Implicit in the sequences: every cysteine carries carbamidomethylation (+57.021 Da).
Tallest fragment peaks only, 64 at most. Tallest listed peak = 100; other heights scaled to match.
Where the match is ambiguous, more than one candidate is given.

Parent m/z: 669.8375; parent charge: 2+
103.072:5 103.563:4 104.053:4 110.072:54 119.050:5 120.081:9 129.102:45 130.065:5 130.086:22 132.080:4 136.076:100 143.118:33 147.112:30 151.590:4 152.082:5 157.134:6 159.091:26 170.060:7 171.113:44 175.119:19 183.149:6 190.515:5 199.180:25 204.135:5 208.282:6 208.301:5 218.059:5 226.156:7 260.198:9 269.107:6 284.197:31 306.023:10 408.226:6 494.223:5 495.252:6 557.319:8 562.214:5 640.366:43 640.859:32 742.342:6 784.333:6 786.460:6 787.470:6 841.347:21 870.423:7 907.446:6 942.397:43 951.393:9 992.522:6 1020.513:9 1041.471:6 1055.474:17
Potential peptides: no peptide assigned
Neutral mass: 1337.660 Da

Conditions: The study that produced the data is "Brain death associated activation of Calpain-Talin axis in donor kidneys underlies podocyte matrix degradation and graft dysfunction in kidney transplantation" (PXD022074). Sample from Homo sapiens. Protein cleavage by trypsin. The instrument in this experiment was Q Exactive HF.